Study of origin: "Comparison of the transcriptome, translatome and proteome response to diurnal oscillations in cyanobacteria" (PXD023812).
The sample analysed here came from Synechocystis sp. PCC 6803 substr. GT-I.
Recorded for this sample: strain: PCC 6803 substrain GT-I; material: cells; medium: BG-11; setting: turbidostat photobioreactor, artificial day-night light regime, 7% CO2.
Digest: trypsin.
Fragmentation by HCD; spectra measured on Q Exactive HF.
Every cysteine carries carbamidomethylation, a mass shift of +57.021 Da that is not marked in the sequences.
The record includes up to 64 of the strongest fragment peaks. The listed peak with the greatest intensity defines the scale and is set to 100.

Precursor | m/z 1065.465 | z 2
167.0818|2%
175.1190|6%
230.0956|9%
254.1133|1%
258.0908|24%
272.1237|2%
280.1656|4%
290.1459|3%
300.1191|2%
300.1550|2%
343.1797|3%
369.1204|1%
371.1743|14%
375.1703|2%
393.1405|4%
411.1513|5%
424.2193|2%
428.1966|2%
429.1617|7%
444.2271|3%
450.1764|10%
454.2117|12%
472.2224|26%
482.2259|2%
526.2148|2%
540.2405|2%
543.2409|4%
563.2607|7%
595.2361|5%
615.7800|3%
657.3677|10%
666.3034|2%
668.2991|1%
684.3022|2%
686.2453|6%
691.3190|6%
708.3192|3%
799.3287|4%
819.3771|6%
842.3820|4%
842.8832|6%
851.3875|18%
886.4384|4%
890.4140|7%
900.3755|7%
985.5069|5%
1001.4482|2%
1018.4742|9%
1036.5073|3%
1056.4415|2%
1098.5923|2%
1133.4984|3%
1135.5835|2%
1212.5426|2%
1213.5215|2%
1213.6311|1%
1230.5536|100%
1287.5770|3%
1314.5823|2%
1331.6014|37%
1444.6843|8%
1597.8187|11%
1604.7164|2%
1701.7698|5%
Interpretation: [-17.0265]-QSTEPCLTPDQAQQLCDR - 99%
Chemical formula: C85H136N26O34S2 | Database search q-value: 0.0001 | From protein: Diaminopimelate epimerase (dapF, P74667) | Protein positions: 22-39 | Precursor neutral mass: 2128.915 Da
Interpreted peaks: 175.1190: y1, 230.0956: int. PC-CO, 258.0908: int. PC, 272.1237: a3, 290.1459: y2, 300.1191: b3, 371.1743: int. PCL, 375.1703: int. CLT, 411.1513: b4-H2O, 429.1617: b4, 450.1764: y3, 472.2224: int. PCLT, 526.2148: b5, 540.2405: int. PDQAQ, 563.2607: y4, 615.7800: y10 2+, 666.3034: y11 2+, 668.2991: int. PDQAQQ, 684.3022: int. PCLTPD, 686.2453: b6, 691.3190: y5, 799.3287: b7, 819.3771: y6, 842.3820: y14-H2O 2+, 842.8832: y14-H2O 2+ iso1, 851.3875: y14 2+, 890.4140: y7, 900.3755: b8, 1001.4482: y8-NH3, 1018.4742: y8, 1133.4984: y9, 1212.5426: y10-H2O, 1213.5215: y10-NH3, 1230.5536: y10, 1314.5823: y11-NH3, 1331.6014: y11, 1444.6843: y12, 1604.7164: y13, 1701.7698: y14